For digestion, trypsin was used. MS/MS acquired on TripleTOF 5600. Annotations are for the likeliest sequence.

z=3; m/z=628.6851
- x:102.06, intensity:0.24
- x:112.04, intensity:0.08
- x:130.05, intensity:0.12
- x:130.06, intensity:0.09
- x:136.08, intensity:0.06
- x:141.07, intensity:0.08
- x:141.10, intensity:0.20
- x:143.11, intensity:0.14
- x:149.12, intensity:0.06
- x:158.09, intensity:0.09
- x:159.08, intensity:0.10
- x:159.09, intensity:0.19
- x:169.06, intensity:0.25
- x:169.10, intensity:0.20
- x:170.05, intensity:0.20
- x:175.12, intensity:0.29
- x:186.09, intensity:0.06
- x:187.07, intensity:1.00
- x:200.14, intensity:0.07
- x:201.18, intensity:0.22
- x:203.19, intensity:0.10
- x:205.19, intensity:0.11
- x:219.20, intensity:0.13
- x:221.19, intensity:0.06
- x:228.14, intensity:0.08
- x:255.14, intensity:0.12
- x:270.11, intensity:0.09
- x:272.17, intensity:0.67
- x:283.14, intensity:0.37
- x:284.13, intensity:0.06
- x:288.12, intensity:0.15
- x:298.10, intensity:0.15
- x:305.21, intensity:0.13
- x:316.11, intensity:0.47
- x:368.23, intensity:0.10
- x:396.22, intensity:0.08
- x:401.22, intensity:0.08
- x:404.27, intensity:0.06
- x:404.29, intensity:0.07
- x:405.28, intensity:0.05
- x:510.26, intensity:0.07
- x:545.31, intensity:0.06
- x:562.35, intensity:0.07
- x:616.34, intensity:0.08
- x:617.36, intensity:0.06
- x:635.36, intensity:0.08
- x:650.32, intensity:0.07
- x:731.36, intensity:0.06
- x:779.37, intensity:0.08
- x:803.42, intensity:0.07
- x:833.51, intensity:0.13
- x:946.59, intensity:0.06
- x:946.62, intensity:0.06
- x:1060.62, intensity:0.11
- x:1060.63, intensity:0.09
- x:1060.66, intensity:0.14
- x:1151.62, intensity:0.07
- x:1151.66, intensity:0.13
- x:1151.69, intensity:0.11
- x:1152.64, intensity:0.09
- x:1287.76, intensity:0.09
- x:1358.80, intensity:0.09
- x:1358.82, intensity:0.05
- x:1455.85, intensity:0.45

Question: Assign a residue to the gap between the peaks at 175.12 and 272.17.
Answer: Observed difference: 97.05. Matching residue: proline (P). Residue mass: 97.05.

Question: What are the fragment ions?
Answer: 175.12 (y1 +R), 272.17 (y2 +P), 401.22 (y3 +E), 833.51 (y4 +K[+304.2054]), 946.59 (y5 +I), 1060.63 (y6 +N), 1287.76 (y8 +NI), 1358.80 (y9 +A), 1455.85 (y10 +P), 130.05 (b1 +[+42.0106]-S), 187.07 (b2 +G), 316.11 (b3 +E), 158.09 (y1-NH3), 255.14 (y2-NH3), 169.06 (b2-H2O), 298.10 (b3-H2O), 102.06 (a1), 159.08 (a2), 288.12 (a3), 141.10 (int PA-CO), 169.10 (int PA), 283.14 (int PAN), 396.22 (int LPAN), 562.35 (int K[+304.2054]E), 305.21 (whole tag)

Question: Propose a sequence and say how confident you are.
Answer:
* [+42.0106]-SGELPANINIK[+304.2054]EPR: 0.99